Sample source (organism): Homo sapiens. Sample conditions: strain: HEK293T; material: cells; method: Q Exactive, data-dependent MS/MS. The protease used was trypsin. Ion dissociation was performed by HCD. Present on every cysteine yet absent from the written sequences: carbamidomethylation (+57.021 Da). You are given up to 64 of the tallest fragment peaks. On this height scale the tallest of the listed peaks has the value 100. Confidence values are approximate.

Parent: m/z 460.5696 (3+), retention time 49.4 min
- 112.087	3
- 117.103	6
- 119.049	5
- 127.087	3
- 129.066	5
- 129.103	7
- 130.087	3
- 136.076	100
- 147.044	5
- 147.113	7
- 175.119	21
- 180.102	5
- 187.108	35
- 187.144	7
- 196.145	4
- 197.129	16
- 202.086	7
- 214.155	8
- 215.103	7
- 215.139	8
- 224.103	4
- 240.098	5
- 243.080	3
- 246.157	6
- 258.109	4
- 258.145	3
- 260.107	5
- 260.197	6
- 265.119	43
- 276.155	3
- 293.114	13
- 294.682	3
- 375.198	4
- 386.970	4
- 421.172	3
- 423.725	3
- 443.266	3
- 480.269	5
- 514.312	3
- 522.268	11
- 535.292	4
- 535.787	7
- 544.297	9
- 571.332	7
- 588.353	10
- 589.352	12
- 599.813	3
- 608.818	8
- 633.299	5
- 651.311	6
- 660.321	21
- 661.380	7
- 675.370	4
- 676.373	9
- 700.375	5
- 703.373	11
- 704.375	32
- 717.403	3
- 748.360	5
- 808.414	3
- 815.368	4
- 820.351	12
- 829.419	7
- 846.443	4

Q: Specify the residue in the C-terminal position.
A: Arginine, written R.

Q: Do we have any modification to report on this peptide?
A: No.

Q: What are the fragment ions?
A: 112.087 is Imm-R-NH3; 136.076 is Imm-Y; 175.119 is y1; 240.098 is int(EQ-H2O); 258.109 is int(EQ); 258.145 is int(GTV); 265.119 is a2; 293.114 is b2; 294.682 is y5^2; 421.172 is b3; 423.725 is y7^2; 480.269 is y8^2; 514.312 is y4-NH3; 535.292 is y9-H2O^2; 535.787 is y9-NH3^2; 544.297 is y9^2; 571.332 is y5-NH3; 588.353 is y5; 599.813 is y10-H2O^2; 608.818 is y10^2; 700.375 is y6-NH3; 717.403 is y6; 829.419 is y7-NH3; 846.443 is y7

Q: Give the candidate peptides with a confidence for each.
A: YEQIEEGTVRR
Confidence: 99%

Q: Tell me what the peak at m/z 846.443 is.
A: For m/z 846.443, the assignment is y7: the last 7 residues (EEGTVRR), charge 1+.